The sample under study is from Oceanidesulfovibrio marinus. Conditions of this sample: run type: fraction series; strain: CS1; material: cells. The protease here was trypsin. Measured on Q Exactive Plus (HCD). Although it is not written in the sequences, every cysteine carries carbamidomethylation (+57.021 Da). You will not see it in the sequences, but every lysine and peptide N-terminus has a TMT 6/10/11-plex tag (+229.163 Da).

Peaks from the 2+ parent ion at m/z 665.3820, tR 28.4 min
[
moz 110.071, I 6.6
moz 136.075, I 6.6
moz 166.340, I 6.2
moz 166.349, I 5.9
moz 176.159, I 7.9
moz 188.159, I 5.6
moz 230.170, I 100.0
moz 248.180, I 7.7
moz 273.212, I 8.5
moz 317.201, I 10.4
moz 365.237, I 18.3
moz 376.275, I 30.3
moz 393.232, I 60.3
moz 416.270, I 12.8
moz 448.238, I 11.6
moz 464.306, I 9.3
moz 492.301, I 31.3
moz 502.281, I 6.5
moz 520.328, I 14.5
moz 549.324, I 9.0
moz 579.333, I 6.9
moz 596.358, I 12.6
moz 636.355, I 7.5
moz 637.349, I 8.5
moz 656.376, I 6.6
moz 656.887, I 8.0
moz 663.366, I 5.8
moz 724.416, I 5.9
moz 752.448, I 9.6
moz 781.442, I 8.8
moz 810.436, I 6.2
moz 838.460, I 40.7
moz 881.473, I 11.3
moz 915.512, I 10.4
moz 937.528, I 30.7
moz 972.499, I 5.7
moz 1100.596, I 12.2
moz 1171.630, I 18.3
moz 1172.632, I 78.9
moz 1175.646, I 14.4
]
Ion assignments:
376.275,y1 +K
520.328,y3 +GS
724.416,y5 +GF
781.442,y6 +G
838.460,y7 +G
937.528,y8 +V
393.232,b1 +Y
492.301,b2 +V
549.324,b3 +G
663.366,b5 +GG
810.436,b6 +F
365.237,a1
464.306,a2
656.376,parent-H2O++
136.075,imm Y
230.170,tag ion
Assignment: YVGGGFGSK (0.99)
Elemental formula: C56[13C]8H98N12[15N]2O16 | Calculated mass: 1328.7494 Da | Mass error: +0.0 ppm | Backbone bonds with an ion: 7 of 8 | Measured neutral mass: 1328.749 Da | Cleavage: one end was not made by the enzyme